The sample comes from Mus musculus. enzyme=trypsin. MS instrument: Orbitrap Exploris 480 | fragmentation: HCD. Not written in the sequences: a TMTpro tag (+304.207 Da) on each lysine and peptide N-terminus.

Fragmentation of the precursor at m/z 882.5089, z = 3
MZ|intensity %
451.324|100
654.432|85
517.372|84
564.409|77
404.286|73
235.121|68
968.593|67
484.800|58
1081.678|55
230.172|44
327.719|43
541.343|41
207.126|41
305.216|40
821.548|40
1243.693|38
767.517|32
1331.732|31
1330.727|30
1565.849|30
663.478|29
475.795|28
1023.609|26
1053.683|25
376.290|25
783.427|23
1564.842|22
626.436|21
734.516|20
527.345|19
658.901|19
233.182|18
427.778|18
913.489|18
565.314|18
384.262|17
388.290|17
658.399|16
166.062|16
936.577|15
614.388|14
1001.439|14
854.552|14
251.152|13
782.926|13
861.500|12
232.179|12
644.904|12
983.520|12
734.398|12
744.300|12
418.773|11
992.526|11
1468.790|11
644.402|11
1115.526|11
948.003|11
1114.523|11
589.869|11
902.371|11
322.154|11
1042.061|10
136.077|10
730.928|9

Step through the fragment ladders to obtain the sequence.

The neutral mass is 2644.505 Da for the 3+ precursor at m/z 882.5089.

y ions in order from the C-terminus, measured from water plus a proton (19.018):
y1 451.324: +432.306 = K(+304.21)
y2 564.409: +113.085 = L/I
y3 663.478: +99.069 = V
y4 734.516: +71.038 = A
y5 821.548: +87.032 = S
y6 936.577: +115.029 = D
y7 1023.609: +87.032 = S
y9 1243.693: +220.084 = possibly G + Y (order not shown)
y10 1330.727: +87.034 = S
y12 1564.842: +234.115 = possibly A + Y, or F + S, or H + P (order not shown)
Interval from the last y ion to the full peptide (MH+): 1080.67 = unidentified residues

b ions: N-terminus first, starting mass one proton (1.007):
b1 404.286: +403.279 = V with the terminal +304.21
b2 517.372: +113.086 = L/I
b3 654.432: +137.060 = H
b4 767.517: +113.085 = L/I
b5 854.552: +87.035 = S
b6 968.593: +114.041 = N
b7 1081.678: +113.085 = L/I

Partial sequence: VLHLSNL[234.115 Da]S[220.084 Da]SDSAVLK. Mass does not tell L from I, so L stands for either.

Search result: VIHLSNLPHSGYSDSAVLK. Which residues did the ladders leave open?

234.115 = PH (calculated 234.112)
220.084 = GY (calculated 220.085)
Total: 2644.483 Da calculated, 2644.505 Da from the precursor.

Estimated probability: 99%
Peak annotations:
  451.324 y1
  654.432 b3
  517.372 b2
  564.409 y2
  404.286 b1
  235.121 internal PH
  968.593 b6
  484.800 b6 2+
  1081.678 b7
  327.719 b3 2+
  541.343 b7 2+
  207.126 internal PH-CO
  305.216 whole tag
  821.548 y5
  1243.693 y9
  767.517 b4
  1331.732 y10 isotope
  1330.727 y10
  1565.849 y12 isotope
  663.478 y3
  475.795 b6-H2O 2+
  1023.609 y7
  1053.683 a7
  376.290 a1
  783.427 y12 2+ isotope
  1564.842 y12
  626.436 a3
  734.516 y4
  658.901 b9 2+ isotope
  427.778 b5 2+
  384.262 b4 2+
  658.399 b9 2+
  936.577 y6
  854.552 b5
  251.152 internal IH
  782.926 y12 2+
  983.520 b16-NH3 2+
  734.398 y11 2+
  418.773 b5-H2O 2+
  589.869 b8 2+
  322.154 internal PHS
  136.077 imm(Y)